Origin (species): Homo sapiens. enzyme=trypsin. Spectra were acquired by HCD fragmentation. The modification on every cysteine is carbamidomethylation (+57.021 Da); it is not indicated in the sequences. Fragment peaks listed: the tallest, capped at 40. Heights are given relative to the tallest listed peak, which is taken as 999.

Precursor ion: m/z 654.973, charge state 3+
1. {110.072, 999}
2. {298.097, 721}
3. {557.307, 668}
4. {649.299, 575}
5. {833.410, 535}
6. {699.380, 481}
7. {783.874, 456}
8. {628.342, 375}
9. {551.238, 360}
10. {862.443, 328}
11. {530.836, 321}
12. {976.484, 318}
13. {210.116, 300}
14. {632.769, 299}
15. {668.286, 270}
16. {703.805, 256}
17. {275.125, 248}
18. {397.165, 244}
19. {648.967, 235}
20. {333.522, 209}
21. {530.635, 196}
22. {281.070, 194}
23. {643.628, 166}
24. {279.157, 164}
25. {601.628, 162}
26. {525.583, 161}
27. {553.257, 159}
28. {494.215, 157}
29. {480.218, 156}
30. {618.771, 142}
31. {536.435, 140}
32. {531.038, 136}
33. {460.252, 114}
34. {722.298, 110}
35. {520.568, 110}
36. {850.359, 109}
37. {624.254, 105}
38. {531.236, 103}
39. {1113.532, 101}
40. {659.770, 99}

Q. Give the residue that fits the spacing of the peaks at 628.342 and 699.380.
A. A residue mass of 71.037, that of alanine (A), matches the observed gap of 71.038.

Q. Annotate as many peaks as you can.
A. 110.072: imm H | 279.157: y5++ | 298.097: b2+ | 397.165: b3+ | 460.252: y4+ | 494.215: b8++ | 551.238: b9++ | 557.307: y5+ | 601.628: y16+++ | 624.254: b10-NH3++ | 628.342: y6+ | 632.769: b10++ | 648.967: prec-H2O+++ | 649.299: prec-NH3+++ | 659.770: b11-NH3++ | 668.286: b11++ | 699.380: y7+ | 703.805: b12++ | 722.298: b6+ | 783.874: y14++ | 833.410: y15++ | 850.359: b7+ | 862.443: y8+ | 976.484: y9+

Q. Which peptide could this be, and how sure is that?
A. CHVSTHQHNYAAPPSTR
Conf.: very strong, 99%